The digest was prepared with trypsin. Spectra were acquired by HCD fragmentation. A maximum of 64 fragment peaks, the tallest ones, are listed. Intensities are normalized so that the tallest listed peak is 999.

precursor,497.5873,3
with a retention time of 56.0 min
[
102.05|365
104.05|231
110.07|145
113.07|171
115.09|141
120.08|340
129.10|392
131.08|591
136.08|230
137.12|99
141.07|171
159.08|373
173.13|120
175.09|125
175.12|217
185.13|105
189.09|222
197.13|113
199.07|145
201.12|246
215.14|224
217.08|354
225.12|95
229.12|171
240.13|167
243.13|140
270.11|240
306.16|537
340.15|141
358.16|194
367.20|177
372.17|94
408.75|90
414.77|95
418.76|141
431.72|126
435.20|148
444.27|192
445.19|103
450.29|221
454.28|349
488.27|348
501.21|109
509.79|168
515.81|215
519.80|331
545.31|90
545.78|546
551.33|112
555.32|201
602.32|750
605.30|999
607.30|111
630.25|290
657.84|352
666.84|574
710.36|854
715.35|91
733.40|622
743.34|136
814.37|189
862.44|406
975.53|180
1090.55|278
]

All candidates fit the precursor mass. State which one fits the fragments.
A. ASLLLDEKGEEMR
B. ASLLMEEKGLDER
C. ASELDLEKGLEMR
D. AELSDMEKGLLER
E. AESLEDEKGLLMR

Answer C: ASELDLEKGLEMR. b and y ions with a match: 6 for A, 4 for B, 16 for C, 6 for D and 6 for E.

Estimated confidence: 0.99
Peaks accounted for: 102.05 [E immonium], 104.05 [M immonium], 131.08 [a2], 141.07 [b2-H2O], 159.08 [b2], 175.12 [y1], 189.09 [SE-CO internal], 199.07 [SE-H2O internal], 201.12 [LD-CO internal], 215.14 [EL-CO internal], 217.08 [SE internal], 225.12 [EL-H2O internal], 229.12 [LD internal], 243.13 [EL internal], 270.11 [b3-H2O], 306.16 [y2], 340.15 [ELD-H2O internal], 358.16 [ELD internal], 367.20 [y6^2], 431.72 [y7^2], 435.20 [y3], 445.19 [SELD internal], 488.27 [y8^2], 545.78 [y9^2], 602.32 [y10^2], 605.30 [y5], 657.84 [y11-H2O^2], 666.84 [y11^2], 710.36 [y12^2], 733.40 [y6], 862.44 [y7], 975.53 [y8], 1090.55 [y9]